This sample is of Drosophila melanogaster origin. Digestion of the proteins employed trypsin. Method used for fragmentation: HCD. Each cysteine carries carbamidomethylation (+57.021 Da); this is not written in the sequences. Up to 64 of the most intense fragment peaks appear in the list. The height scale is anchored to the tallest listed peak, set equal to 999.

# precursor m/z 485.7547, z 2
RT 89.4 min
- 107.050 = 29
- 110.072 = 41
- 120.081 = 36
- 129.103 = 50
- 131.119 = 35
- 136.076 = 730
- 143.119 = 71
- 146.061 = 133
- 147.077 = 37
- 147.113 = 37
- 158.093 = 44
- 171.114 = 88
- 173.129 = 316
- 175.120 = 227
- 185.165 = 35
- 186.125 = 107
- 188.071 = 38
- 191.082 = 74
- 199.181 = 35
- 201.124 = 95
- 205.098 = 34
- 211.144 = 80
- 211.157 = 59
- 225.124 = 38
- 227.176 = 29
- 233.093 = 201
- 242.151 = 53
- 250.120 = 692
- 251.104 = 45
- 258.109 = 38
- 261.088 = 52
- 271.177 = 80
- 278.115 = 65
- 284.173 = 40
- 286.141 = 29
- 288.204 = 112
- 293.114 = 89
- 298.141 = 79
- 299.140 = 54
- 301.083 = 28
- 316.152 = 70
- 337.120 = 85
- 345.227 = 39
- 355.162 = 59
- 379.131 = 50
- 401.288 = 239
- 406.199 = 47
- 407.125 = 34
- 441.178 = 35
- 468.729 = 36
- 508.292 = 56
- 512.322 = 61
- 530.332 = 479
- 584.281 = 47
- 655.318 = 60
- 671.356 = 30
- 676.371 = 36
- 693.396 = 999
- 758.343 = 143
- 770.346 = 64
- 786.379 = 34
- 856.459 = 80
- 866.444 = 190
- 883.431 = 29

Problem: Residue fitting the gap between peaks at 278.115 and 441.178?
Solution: Taking the difference yields 163.063, in agreement with tyrosine (Y), residue mass 163.063.

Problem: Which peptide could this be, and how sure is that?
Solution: NYYEILR
Match probability: 99%

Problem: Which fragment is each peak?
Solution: imm. Y 136.076, y1-NH3 158.093, y1 175.120, internal-IL-CO 199.181, internal-IL 227.176, a2 250.120, b2-NH3 261.088, y2-NH3 271.177, b2 278.115, y2 288.204, internal-YE 293.114, y3 401.288, internal-YEI 406.199, b3 441.178, y4-H2O 512.322, y4 530.332, y5-NH3 676.371, y5 693.396, y6 856.459

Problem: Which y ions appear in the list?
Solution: y1, y2, y3, y4, y5 and y6.

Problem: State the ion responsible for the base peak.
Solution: m/z 693.396 is y5: the last 5 residues (YEILR), charge 1+.

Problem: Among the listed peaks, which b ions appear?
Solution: b2 and b3.